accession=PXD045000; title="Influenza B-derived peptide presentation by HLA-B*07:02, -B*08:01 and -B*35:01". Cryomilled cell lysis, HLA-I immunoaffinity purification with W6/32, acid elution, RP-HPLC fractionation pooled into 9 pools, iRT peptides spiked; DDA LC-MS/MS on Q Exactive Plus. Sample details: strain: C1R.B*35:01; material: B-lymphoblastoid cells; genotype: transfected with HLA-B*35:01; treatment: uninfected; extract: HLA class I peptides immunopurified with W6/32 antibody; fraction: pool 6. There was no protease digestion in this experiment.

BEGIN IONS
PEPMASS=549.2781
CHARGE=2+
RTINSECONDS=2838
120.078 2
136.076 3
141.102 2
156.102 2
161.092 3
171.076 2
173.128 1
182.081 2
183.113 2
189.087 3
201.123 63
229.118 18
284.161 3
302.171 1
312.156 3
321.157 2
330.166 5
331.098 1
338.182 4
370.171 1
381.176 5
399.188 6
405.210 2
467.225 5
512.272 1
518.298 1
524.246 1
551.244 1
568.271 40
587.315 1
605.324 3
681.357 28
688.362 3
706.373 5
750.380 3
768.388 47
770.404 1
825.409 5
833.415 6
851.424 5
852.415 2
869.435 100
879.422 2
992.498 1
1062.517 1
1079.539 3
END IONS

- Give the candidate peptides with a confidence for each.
  DITSITERY
Confidence: 0.99

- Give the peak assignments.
  136.076 immonium Y | 161.092 internal TS-CO | 171.076 internal TS-H2O | 182.081 y1 | 189.087 internal TS | 201.123 a2 | 229.118 b2 | 302.171 a3 | 312.156 b3-H2O | 321.157 y2-NH3 | 330.166 b3 | 338.182 y2 | 399.188 b4-H2O | 467.225 y3 | 512.272 b5-H2O | 551.244 y4-NH3 | 568.271 y4 | 681.357 y5 | 750.380 y6-H2O | 768.388 y6 | 851.424 y7-H2O | 852.415 y7-NH3 | 869.435 y7